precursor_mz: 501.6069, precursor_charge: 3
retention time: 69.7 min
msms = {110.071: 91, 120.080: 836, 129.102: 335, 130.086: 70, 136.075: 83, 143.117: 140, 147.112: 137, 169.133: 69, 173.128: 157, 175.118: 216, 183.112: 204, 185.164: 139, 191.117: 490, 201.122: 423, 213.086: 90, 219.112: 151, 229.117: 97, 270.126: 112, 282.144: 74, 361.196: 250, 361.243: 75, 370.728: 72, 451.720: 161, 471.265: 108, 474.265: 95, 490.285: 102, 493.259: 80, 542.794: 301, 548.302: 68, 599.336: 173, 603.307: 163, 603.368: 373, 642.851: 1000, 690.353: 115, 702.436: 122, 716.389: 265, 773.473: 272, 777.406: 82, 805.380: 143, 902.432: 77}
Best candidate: AFSLSQELRPAQR
Certainty: 0.99
Mods: none | Explained intensity: 55% | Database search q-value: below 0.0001 | From protein: Complement component 5 (c5, A0A671TKG8) | Protein's organism: Sparus aurata | Measured neutral mass: 1501.799 Da | Order taken from the database: S5-E7, L8-R9, P10-Q12
Explained peaks: 175.118 y(1)+, 471.265 y(4)+, 370.728 y(6)++, 542.794 y(9)++, 599.336 y(10)++, 642.851 y(11)++, 716.389 y(12)++, 219.112 b(2)+, 191.117 a(2)+, 173.128 internal SL-CO, 183.112 internal SL-H2O, 201.122 internal SL, 120.080 Imm-F
Probable second peptide in the scan: EVAVLETIK (2+), giving 147.112 y(1)+, 229.117 b(2)+, 361.243 y(3)+, 490.285 y(4)+, 603.368 y(5)+, 702.436 y(6)+, 773.473 y(7)+

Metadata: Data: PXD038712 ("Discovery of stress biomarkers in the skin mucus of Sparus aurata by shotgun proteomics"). organism=Sparus aurata. The sample: material: skin mucus; treatment: hypoxia. The digest was prepared with trypsin. Measured on Q Exactive.